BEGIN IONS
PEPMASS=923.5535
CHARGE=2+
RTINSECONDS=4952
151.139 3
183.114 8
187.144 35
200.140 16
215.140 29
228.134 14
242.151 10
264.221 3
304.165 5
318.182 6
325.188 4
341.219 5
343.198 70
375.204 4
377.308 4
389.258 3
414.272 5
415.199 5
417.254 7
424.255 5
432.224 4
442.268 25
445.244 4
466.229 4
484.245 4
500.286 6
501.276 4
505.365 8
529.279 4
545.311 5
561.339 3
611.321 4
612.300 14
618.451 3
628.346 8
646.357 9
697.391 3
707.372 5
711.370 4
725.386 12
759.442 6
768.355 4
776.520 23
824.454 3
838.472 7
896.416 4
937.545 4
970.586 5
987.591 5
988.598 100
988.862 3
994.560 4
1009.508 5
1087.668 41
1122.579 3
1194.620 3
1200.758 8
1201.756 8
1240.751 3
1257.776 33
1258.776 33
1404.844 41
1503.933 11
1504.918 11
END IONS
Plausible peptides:
* TLQVFGIVPDGTLQLLK[Label:2H(4)] (very high)
PTMs: a SILAC label on K17
Molecular formula: C86H140[2H]4N20O24
Precursor mass error: +0.6 ppm
Share of listed intensity explained: 81%
Residues the ladder does not order: T1-L2, P9-D10, G11-T12
Matched peaks:
m/z 151.139: y1
m/z 187.144: a2
m/z 200.140: internal-QV-CO
m/z 215.140: b2
m/z 228.134: internal-QV
m/z 242.151: internal-LQ
m/z 264.221: y2
m/z 304.165: internal-VFG
m/z 318.182: internal-FGI
m/z 325.188: b3-H2O
m/z 341.219: internal-LQV
m/z 343.198: b3
m/z 375.204: internal-QVF
m/z 377.308: y3
m/z 414.272: a4
m/z 417.254: internal-VFGI
m/z 424.255: b4-H2O
m/z 432.224: internal-QVFG
m/z 442.268: b4
m/z 484.245: internal-PDGTL
m/z 505.365: y4
m/z 612.300: internal-PDGTLQ
m/z 618.451: y5
m/z 628.346: b6-H2O
m/z 646.357: b6
m/z 759.442: b7
m/z 776.520: y7
m/z 937.545: b9-H2O
m/z 970.586: y9-H2O
m/z 988.598: y9
m/z 1087.668: y10
m/z 1200.758: y11
m/z 1201.756: y11 iso1
m/z 1240.751: y12-NH3
m/z 1257.776: y12
m/z 1258.776: y12 iso1
m/z 1404.844: y13

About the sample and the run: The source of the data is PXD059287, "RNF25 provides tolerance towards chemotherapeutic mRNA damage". Source species: Homo sapiens. Experimental condition: strain: HAP1; material: cells; dose: 5 µM; time: 4 hours; extract: diGly (ubiquitin remnant) peptide enrichment. The protease used was trypsin. The mass spectrometer used was Q Exactive Plus, with HCD as the fragmentation method.